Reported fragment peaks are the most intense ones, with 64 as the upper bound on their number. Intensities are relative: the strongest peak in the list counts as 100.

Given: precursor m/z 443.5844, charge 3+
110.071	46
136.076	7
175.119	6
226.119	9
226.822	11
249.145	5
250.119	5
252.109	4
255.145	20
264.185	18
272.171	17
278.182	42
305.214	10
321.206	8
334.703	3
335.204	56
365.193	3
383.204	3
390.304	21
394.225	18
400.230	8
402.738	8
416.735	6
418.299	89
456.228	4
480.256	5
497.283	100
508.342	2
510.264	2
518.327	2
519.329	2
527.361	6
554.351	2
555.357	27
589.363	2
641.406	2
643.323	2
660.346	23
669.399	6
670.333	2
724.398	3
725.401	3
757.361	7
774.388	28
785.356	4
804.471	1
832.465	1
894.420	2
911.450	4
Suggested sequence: [TMTpro]-LHNYPQPR (confidence 0.99)
Modifications: a TMTpro tag on the N-terminus; Molecular formula: C54[13C]7H94N16[15N]2O15; Precursor error: -0.6 ppm; Share of listed intensity explained: 85%; Backbone bonds with an ion: 7 of 7; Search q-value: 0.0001; Observed mass: 1327.731 Da
Marked peaks:
497.283  y4
418.299  b1
335.204  b3(2+)
110.071  immonium H
278.182  b2(2+)
774.388  y6
555.357  b2
660.346  y5
390.304  a1
255.145  y2-NH3
272.171  y2
305.214  cleaved tag
226.119  internal-PQ
400.230  y3
757.361  y6-NH3
136.076  immonium Y
175.119  y1
669.399  b3
527.361  a2
416.735  b4(2+)
249.145  y4(2+)
480.256  y4-NH3
456.228  y7(2+)
911.450  y7
252.109  internal-HN
383.204  y3-NH3
641.406  a3
894.420  y7-NH3
643.323  y5-NH3
832.465  b4
804.471  a4

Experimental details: Proteins were subjected to digestion with trypsin. The spectra were recorded on Orbitrap Fusion Lumos.